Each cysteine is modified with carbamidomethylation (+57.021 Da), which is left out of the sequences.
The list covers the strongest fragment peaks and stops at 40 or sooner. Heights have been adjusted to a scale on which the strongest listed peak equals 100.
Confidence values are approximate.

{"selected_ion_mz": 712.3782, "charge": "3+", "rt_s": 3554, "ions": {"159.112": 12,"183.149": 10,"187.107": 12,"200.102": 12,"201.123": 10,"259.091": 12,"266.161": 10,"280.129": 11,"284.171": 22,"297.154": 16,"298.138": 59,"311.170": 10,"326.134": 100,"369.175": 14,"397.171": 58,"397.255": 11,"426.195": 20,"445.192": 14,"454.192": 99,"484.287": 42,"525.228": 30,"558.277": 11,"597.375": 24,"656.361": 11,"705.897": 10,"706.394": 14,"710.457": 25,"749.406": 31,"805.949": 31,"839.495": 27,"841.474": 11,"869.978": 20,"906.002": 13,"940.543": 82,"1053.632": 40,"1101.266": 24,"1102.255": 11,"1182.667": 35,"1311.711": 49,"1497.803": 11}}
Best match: [Gln->pyro-Glu]-QDVAGALSVEEITELLSLHK
Confidence in the match: 99%
Mods: cyclisation to pyroglutamate on the N-terminus
Elemental formula: C94H155N23O33
Mass error: -1.4 ppm
Species: Homo sapiens
Neutral mass: 2134.113 Da
Residues the ladder does not order: Q1-V3, H19-K20
Peak assignments: int(SV-CO) = 159.11, int(SV) = 187.11, int(AGA) = 200.10, int(LS) = 201.12, int(EE) = 259.09, y2-H2O = 266.16, y2 = 284.17, a3 = 298.14, b3 = 326.13, a4 = 369.18, b4 = 397.17, y3 = 397.26, a5 = 426.20, int(SVEE) = 445.19, b5 = 454.19, y4 = 484.29, b6 = 525.23, y5 = 597.38, y11 2+ = 656.36, y12 2+ = 705.90, y12 2+ iso1 = 706.39, y6 = 710.46, y13 2+ = 749.41, y14 2+ = 805.95, y7 = 839.50, y15 2+ = 841.47, y16 2+ = 869.98, y8 = 940.54, y9 = 1053.63, y10 = 1182.67, y11 = 1311.71, y13 = 1497.80

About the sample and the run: The sample was obtained from Homo sapiens. Digestion was done with trypsin. Dissociation method: HCD.